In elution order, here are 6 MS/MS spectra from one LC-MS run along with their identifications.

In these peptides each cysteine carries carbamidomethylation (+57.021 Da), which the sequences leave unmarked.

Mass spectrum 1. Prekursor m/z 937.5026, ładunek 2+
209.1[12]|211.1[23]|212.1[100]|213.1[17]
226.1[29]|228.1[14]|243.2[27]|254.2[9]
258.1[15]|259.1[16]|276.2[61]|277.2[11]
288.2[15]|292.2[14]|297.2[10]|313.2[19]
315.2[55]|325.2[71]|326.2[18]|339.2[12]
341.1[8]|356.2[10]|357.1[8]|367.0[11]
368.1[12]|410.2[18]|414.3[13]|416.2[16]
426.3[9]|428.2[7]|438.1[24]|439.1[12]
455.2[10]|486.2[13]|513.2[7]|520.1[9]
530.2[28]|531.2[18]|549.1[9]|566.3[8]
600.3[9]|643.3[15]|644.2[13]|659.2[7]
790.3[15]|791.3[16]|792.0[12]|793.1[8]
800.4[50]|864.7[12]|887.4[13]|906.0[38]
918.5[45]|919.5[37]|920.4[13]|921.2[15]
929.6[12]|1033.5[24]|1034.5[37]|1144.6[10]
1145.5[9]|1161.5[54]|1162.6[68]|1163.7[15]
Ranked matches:
- M[+15.9949]KPINIQDQFLNQIR (0.99)
Mass error: +1.4 ppm | Protein's organism: Bacillus subtilis | Observed mass: 1872.991 Da | Residues the ladder does not order: M1-K2, P3-I4, I14-R15
Explained peaks:
- b_2-H2O, 258.1
- b_2-NH3, 259.1
- b_2, 276.2
- y_2, 288.2
- b_3-NH3, 356.2
- y_3, 416.2
- b_4, 486.2
- y_4-NH3, 513.2
- y_4, 530.2
- b_5, 600.3
- y_5, 643.3
- y_6, 790.3
- y_13++, 800.4
- y_7, 918.5
- y_8, 1033.5
- y_9, 1161.5

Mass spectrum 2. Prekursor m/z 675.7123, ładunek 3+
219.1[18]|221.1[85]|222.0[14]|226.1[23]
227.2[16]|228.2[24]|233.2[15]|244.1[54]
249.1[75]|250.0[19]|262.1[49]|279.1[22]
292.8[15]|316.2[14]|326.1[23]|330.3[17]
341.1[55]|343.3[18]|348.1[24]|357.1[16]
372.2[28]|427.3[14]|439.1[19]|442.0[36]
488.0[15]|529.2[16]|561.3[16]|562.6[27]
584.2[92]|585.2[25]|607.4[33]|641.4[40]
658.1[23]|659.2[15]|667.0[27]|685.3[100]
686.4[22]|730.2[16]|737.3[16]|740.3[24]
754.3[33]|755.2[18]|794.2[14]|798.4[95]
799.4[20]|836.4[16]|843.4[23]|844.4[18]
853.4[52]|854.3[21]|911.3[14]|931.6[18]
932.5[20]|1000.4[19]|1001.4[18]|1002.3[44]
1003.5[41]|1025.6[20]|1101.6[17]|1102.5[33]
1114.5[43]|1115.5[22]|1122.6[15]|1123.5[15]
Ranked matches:
- IPNNPAFVFNIITPDKPK (0.99)
Mass error: +2.7 ppm | Protein's organism: Bacillus subtilis | Observed mass: 2024.115 Da | Residues the ladder does not order: I1-N4, P5-F7, P14-D15, P17-K18
Explained peaks:
- y_2-H2O, 226.1
- y_2, 244.1
- y_5++, 292.8
- y_6++, 343.3
- y_3, 372.2
- b_4, 439.1
- y_5, 584.2
- y_5 isotope, 585.2
- y_6, 685.3
- y_6 isotope, 686.4
- b_7-NH3, 737.3
- b_7, 754.3
- b_7 isotope, 755.2
- y_14++, 794.2
- y_7, 798.4
- y_7 isotope, 799.4
- b_8, 853.4
- b_8 isotope, 854.3
- y_8, 911.3
- b_9, 1000.4
- y_9, 1025.6
- b_10, 1114.5
- b_10 isotope, 1115.5

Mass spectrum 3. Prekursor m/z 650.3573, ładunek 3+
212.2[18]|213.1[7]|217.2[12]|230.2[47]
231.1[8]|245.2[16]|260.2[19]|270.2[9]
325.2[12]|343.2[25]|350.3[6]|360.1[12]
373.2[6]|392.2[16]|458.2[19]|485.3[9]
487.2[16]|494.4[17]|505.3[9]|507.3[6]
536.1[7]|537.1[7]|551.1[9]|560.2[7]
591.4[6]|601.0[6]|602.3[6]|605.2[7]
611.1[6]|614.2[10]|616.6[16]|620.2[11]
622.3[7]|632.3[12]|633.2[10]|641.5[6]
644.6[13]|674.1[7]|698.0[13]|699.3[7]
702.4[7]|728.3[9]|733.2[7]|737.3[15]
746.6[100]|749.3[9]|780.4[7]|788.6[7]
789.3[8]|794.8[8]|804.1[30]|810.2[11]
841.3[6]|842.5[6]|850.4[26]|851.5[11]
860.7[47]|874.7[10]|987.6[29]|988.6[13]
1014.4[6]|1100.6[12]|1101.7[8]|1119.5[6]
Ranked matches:
- TKIDPFFLHTFDNIIK (0.99)
Mass error: +2.2 ppm | Protein's organism: Bacillus subtilis | Observed mass: 1948.050 Da | Residues the ladder does not order: T1-K2, I15-K16
Explained peaks:
- b_2-H2O, 212.2
- b_2, 230.2
- y_2, 260.2
- b_3-H2O, 325.2
- b_3, 343.2
- y_3, 373.2
- b_4, 458.2
- y_8-H2O++, 485.3
- y_4, 487.2
- y_8++, 494.4
- y_9++, 551.1
- b_10++, 601.0
- y_5, 602.3
- precursor-H2O+++, 644.6
- y_11++, 698.0
- b_6, 702.4
- y_12++, 746.6
- y_6, 749.3
- b_13++, 789.3
- y_13++, 804.1
- y_7, 850.4
- y_7 isotope, 851.5
- y_14++, 860.7
- y_8, 987.6
- y_8 isotope, 988.6
- y_9, 1100.6
- y_9 isotope, 1101.7

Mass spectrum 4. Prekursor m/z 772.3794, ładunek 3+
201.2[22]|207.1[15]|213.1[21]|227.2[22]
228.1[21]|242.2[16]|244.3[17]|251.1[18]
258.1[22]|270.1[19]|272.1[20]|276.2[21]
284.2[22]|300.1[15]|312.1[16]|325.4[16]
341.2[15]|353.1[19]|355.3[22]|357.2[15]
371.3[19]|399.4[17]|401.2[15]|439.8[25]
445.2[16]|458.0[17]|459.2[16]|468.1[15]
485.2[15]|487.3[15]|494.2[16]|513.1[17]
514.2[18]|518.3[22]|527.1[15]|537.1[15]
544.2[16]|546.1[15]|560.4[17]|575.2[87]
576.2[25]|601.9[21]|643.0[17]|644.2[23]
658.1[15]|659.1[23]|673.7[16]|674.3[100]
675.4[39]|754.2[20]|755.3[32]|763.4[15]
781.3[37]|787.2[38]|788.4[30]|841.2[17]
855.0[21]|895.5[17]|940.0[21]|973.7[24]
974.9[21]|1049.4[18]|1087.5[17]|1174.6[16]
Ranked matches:
- LGVTGGSYGGFMTNWIVGQTNR (0.90)
Mass error: -0.0 ppm | Protein's organism: Bacillus subtilis | Observed mass: 2314.116 Da | Residues the ladder does not order: L1-V3, S7-T13, Q19-R22
Explained peaks:
- a_3, 242.2
- b_3, 270.1
- y_2-NH3, 272.1
- b_4, 371.3
- b_6, 485.2
- y_8++, 487.3
- y_4, 518.3
- y_5, 575.2
- y_5 isotope, 576.2
- y_6, 674.3
- y_6 isotope, 675.4
- y_7, 787.2
- y_9, 1087.5

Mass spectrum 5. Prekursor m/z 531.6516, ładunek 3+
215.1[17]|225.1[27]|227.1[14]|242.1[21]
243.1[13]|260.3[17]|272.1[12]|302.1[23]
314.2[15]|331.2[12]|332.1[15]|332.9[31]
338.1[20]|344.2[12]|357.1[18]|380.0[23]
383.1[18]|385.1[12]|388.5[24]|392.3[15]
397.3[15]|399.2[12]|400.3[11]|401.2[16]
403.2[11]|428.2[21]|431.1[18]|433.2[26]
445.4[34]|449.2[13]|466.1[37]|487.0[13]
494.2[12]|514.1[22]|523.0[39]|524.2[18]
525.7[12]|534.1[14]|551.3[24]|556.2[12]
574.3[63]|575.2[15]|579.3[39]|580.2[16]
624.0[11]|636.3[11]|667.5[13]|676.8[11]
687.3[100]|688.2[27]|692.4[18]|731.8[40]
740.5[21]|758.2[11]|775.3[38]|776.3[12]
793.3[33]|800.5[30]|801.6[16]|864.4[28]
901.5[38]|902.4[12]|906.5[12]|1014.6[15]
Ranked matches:
- IQSHLLTILENALK (0.99)
Mass error: +2.0 ppm | Protein's organism: Bacillus subtilis | Observed mass: 1591.933 Da | Residues the ladder does not order: S3-H4, L13-K14
Explained peaks:
- b_2-NH3, 225.1
- b_2, 242.1
- y_2, 260.3
- y_3-NH3, 314.2
- y_3, 331.2
- y_6++, 344.2
- b_7++, 397.3
- y_7++, 401.2
- y_4-NH3, 428.2
- y_4, 445.4
- b_4, 466.1
- precursor-H2O+++, 525.7
- a_5, 551.3
- y_5, 574.3
- y_5 isotope, 575.2
- b_5, 579.3
- b_5 isotope, 580.2
- b_12++ or y_12-H2O++, 667.5
- y_12++, 676.8
- y_6, 687.3
- y_6 isotope, 688.2
- b_6, 692.4
- y_13++, 740.5
- b_7, 793.3
- y_7, 800.5
- y_7 isotope, 801.6
- y_8, 901.5
- y_8 isotope, 902.4
- b_8, 906.5
- y_9, 1014.6

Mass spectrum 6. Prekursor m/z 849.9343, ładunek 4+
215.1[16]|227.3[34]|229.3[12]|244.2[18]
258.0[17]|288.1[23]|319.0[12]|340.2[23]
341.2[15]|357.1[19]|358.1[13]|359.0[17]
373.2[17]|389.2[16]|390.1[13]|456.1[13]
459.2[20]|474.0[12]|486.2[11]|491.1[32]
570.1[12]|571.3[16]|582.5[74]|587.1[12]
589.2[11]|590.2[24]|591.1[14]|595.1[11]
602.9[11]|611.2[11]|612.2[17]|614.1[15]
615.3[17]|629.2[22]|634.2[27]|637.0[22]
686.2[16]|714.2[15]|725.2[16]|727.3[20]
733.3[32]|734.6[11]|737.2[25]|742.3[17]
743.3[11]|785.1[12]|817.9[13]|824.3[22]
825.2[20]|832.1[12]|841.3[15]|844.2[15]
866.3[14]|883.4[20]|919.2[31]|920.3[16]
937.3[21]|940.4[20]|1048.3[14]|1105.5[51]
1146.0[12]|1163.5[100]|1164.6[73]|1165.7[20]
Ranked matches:
- ATNATGLITELDQVTDSVFASVPELSFVGVCR (0.90)
Mass error: +4.8 ppm | Protein's organism: Bacillus subtilis | Observed mass: 3395.708 Da | Residues the ladder does not order: A1-T5, G6-L7, T9-V22, P23-E24, G29-R32
Explained peaks:
- b_5, 459.2
- y_4, 491.1
- y_10++, 582.5
- y_5, 590.2
- b_7-H2O, 611.2
- b_7-NH3, 612.2
- b_7, 629.2
- b_8-NH3, 725.2
- y_6, 737.2
- b_8, 742.3
- y_7, 824.3
- y_8, 937.3
- y_10, 1163.5
- y_10 isotope, 1164.6

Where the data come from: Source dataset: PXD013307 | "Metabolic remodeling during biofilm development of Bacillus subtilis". Species of origin: Bacillus subtilis subsp. subtilis NCIB 3610 = ATCC 6051 = DSM 10. Conditions of this sample: strain: NCIB 3610; material: pellicle biofilm cells; time: 28 h. The peptides result from digestion with trypsin. Ion dissociation was performed by HCD. Expect fragment mass errors of up to 0.5 m/z.